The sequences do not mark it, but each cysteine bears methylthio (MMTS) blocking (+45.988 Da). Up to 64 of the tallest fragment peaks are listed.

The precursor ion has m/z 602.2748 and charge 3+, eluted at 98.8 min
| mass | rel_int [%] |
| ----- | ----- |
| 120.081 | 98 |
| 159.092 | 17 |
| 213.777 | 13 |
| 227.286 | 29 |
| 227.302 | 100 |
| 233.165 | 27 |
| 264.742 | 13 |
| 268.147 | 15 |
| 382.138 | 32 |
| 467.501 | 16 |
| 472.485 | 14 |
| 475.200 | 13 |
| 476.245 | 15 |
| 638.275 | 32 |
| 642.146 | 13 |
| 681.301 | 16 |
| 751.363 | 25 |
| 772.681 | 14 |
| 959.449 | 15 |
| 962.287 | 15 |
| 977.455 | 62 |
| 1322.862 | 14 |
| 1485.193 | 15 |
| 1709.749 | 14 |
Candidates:
#1 FLEDHWPELCSNIR: 0.60
Observed mass: 1803.803 Da
Ion assignments: 120.08 (imm F); 159.09 (imm W); 233.17 (a2); 382.14 (internal EDH); 638.28 (y5); 751.36 (y6); 959.45 (y8-H2O); 977.46 (y8)

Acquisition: Organism: Arabidopsis thaliana. Sample details: strain: Col-0; material: seedlings, 7-day-old; extract: streptavidin pull-down of biotinylated proteins, on-bead trypsin digest. Proteolysis: trypsin. Fragmentation by HCD; spectra measured on Orbitrap Exploris 480.